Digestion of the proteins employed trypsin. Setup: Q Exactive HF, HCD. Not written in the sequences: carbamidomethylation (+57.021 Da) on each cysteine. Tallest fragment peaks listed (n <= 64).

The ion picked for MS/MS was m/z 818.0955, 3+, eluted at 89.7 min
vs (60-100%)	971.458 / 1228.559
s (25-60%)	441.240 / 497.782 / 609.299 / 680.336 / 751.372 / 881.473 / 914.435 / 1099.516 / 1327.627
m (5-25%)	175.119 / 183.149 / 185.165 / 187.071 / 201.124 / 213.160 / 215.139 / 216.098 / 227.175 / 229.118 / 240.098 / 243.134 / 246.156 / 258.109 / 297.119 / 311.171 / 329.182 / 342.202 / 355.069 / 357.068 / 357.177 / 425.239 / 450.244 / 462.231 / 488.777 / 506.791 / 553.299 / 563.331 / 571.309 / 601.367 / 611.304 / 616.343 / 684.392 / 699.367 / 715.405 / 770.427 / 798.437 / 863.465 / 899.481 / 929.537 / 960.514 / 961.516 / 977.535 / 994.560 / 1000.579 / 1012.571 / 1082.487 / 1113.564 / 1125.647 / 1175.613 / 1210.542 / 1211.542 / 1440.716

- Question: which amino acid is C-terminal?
  Residue: arginine (R).

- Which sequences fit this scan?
  - QSLIDAAVTLLVEQGYAAFSEAR, 0.99

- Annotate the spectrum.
  y9	971.46
y11	1228.56
y7	751.37
y10	1099.52
y6	680.34
y8	914.44
y12	1327.63
b9-H2O	881.47
y5	609.30
b10-H2O	994.56
y4	462.23
y2	246.16
b9	899.48
internal ID	229.12
b10	1012.57
internal EQ-H2O	240.10
y1	175.12
b8	798.44
y13	1440.72
b3	329.18
b7	699.37
internal EQ	258.11
y10-NH3	1082.49
internal SL	201.12
internal TL	215.14
b6-NH3	611.30
b11	1125.65
internal VEQ	357.18
internal LV	213.16
b3-H2O	311.17
b2	216.10
y11-NH3	1211.54
y11-H2O	1210.54
b4-NH3	425.24
internal DA	187.07
internal LV-CO	185.17
internal LID	342.20
internal LI	227.18

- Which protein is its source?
  TetR/AcrR family transcriptional regulator (H16_B1089, Q0K294), residues 13 to 35.